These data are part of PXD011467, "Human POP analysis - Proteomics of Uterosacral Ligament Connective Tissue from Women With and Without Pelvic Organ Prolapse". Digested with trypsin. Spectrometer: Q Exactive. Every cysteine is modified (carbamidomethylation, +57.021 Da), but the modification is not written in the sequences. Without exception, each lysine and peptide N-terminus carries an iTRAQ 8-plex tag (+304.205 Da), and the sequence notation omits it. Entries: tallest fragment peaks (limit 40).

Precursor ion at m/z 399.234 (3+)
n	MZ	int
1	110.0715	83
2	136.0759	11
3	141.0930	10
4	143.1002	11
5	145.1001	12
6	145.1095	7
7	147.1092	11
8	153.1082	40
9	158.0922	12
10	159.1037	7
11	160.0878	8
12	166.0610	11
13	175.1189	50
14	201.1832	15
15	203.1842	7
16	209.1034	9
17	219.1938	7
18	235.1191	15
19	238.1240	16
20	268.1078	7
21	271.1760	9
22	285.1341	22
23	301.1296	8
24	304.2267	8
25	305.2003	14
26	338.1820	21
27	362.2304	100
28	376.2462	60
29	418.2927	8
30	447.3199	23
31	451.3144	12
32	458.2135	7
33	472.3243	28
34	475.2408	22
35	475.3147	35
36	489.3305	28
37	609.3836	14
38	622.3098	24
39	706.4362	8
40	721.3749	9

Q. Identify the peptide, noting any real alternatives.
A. GIVFHYR (99%)

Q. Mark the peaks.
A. y1 = 175.1189, y2 = 338.1820, y3 = 475.2408, y3²⁺ = 238.1240, y4 = 622.3098, y5 = 721.3749, b1 = 362.2304, b2 = 475.3147, y1-NH3 = 158.0922, y3-NH3 = 458.2135, a2 = 447.3199, internal FH = 285.1341, internal HY = 301.1296, immonium H = 110.0715, immonium Y = 136.0759

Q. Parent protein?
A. Aggrecan core protein (ACAN, P16112), residues 152 to 158.

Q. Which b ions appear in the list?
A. b1 and b2.

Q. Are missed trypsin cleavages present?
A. Missed cleavages: none.